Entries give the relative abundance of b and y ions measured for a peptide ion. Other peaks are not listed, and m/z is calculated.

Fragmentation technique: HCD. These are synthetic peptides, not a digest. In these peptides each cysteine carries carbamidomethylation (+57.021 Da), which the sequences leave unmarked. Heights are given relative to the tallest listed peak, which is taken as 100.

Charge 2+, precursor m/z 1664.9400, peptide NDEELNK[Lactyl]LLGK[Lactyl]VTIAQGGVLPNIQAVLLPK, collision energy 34
147.113: 22% [y1+]
230.077: 20% [b2+]
244.166: 98% [y2+]
357.250: 27% [y3+]
359.120: 17% [b3+]
470.334: 23% [y4+]
488.162: 44% [b4+]
569.402: 15% [y5+]
601.246: 28% [b5+]
640.439: 16% [y6+]
715.289: 21% [b6+]
768.498: 15% [y7+]
915.405: 100% [b7+]
1028.490: 41% [b8+]
1092.678: 67% [y10+]
1141.573: 20% [b9+]
1198.595: 16% [b10+]
1205.762: 40% [y11+]
1398.711: 11% [b11+]
1418.873: 20% [y14+]
1617.969: 21% [y16+]

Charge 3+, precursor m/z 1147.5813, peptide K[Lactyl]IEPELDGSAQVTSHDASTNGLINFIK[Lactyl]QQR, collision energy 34
175.119: 32% [y1+]
303.178: 18% [y2+]
314.207: 100% [b2+]
431.236: 19% [y3+]
443.250: 90% [b3+]
631.352: 39% [y4+]
744.436: 19% [y5+]
891.505: 24% [y6+]
1005.548: 79% [y7+]
1112.547: 11% [b10+]
1118.632: 32% [y8+]
1288.737: 78% [y10+]

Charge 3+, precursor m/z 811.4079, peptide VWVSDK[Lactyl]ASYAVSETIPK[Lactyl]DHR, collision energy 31
175.119: 21% [y1+]
286.155: 100% [b2+]
312.178: 39% [y2+]
362.690: 9% [y5++]
427.205: 6% [y3+]
429.721: 2% [b7++]
472.255: 1% [b4+]
473.237: 1% [b8++]
577.794: 2% [y9++]
590.288: 2% [b10++]
627.321: 5% [y4+]
627.328: 5% [y10++]
662.846: 3% [y11++]
683.338: 1% [b12++]
724.374: 75% [y5+]
744.378: 3% [y12++]
787.894: 2% [y13++]
823.413: 6% [y14++]
837.458: 10% [y6+]
923.471: 1% [y15++]
938.505: 16% [y7+]
980.984: 2% [y16++]
1024.500: 7% [y17++]
1061.023: 4% [b18++]
1067.548: 7% [y8+]
1074.034: 9% [y18++]
1129.552: 1% [b19++]
1154.580: 31% [y9+]
1167.074: 1% [y19++]
1179.568: 1% [b10+]
1253.648: 11% [y10+]
1324.686: 7% [y11+]
1487.749: 4% [y12+]
1574.781: 7% [y13+]
1645.818: 3% [y14+]

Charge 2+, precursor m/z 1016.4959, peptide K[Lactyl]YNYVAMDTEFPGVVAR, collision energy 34
175.119: 26% [y1+]
246.156: 8% [y2+]
345.224: 7% [y3+]
364.187: 35% [b2+]
478.230: 54% [b3+]
598.367: 39% [y6+]
641.293: 28% [b4+]
740.361: 6% [b5+]
745.436: 29% [y7+]
811.398: 4% [b6+]
874.478: 10% [y8+]
975.526: 46% [y9+]
1090.553: 30% [y10+]
1221.593: 41% [y11+]
1292.630: 100% [y12+]
1391.699: 33% [y13+]
1554.762: 13% [y14+]
1668.805: 13% [y15+]

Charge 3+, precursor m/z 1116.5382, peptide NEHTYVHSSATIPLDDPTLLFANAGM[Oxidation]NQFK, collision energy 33
147.113: 21% [y1+]
294.181: 17% [y2+]
381.152: 9% [b3+]
441.199: 100% [b7++]
482.199: 13% [b4+]
536.283: 11% [y4+]
563.749: 14% [b10++]
614.273: 11% [b11++]
645.263: 7% [b5+]
740.340: 12% [y6+]
744.331: 28% [b6+]
811.377: 20% [y7+]
881.390: 19% [b7+]
890.910: 8% [b16++]
925.420: 24% [y8+]
968.422: 10% [b8+]
996.457: 37% [y9+]
1055.454: 8% [b9+]
1126.491: 15% [b10+]
1143.525: 41% [y10+]
1227.539: 19% [b11+]
1256.609: 18% [y11+]
1340.623: 36% [b12+]
1369.693: 10% [y12+]
1567.794: 12% [y14+]